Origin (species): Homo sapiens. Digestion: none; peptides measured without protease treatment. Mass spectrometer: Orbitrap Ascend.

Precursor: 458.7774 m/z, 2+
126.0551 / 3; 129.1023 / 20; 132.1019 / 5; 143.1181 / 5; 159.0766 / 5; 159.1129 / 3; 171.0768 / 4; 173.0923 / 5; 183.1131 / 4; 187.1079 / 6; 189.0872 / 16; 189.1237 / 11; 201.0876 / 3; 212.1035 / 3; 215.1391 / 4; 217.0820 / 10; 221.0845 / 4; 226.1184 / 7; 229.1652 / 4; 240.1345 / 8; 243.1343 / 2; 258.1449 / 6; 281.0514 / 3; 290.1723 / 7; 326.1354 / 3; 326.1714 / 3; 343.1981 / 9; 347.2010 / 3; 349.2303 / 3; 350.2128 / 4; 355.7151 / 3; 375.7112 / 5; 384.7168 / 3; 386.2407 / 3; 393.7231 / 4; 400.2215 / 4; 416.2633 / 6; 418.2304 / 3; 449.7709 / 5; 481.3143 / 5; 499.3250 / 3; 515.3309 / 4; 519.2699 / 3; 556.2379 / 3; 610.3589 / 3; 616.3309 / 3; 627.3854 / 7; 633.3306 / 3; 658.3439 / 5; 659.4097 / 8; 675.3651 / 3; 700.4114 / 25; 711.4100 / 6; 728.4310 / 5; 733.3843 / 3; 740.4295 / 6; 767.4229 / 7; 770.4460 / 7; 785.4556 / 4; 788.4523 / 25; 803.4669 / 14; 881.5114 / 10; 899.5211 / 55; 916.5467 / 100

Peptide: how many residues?
It contains 8 residues.

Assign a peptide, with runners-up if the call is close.
KEKIQTGL 99%

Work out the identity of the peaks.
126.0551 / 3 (n/a); 129.1023 / 20 (n/a); 132.1019 / 5 (y1); 143.1181 / 5 (n/a); 159.0766 / 5 (n/a); 159.1129 / 3 (n/a); 171.0768 / 4 (n/a); 173.0923 / 5 (n/a); 183.1131 / 4 (n/a); 187.1079 / 6 (n/a); 189.0872 / 16 (n/a); 189.1237 / 11 (y2); 201.0876 / 3 (n/a); 212.1035 / 3 (n/a); 215.1391 / 4 (n/a); 217.0820 / 10 (n/a); 221.0845 / 4 (n/a); 226.1184 / 7 (n/a); 229.1652 / 4 (n/a); 240.1345 / 8 (b2-H2O); 243.1343 / 2 (n/a); 258.1449 / 6 (b2); 281.0514 / 3 (n/a); 290.1723 / 7 (y3); 326.1354 / 3 (n/a); 326.1714 / 3 (n/a); 343.1981 / 9 (IQT internal); 347.2010 / 3 (n/a); 349.2303 / 3 (n/a); 350.2128 / 4 (n/a); 355.7151 / 3 (b6-H2O^2); 375.7112 / 5 (n/a); 384.7168 / 3 (b7-NH3^2); 386.2407 / 3 (b3); 393.7231 / 4 (n/a); 400.2215 / 4 (y4-H2O); 416.2633 / 6 (n/a); 418.2304 / 3 (y4); 449.7709 / 5 (precursor-H2O^2); 481.3143 / 5 (b4-H2O); 499.3250 / 3 (b4); 515.3309 / 4 (n/a); 519.2699 / 3 (n/a); 556.2379 / 3 (n/a); 610.3589 / 3 (b5-NH3); 616.3309 / 3 (n/a); 627.3854 / 7 (b5); 633.3306 / 3 (n/a); 658.3439 / 5 (n/a); 659.4097 / 8 (y6); 675.3651 / 3 (n/a); 700.4114 / 25 (n/a); 711.4100 / 6 (b6-NH3); 728.4310 / 5 (b6); 733.3843 / 3 (n/a); 740.4295 / 6 (n/a); 767.4229 / 7 (n/a); 770.4460 / 7 (y7-H2O); 785.4556 / 4 (b7); 788.4523 / 25 (y7); 803.4669 / 14 (n/a); 881.5114 / 10 (n/a); 899.5211 / 55 (n/a); 916.5467 / 100 (precursor)

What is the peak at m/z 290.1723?
It is y3 at m/z 290.1723: the last 3 residues (TGL), charge 1+.

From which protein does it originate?
Ras GTPase-activating-like protein IQGAP1 (IQGAP1, P46940), residues 1456 to 1463.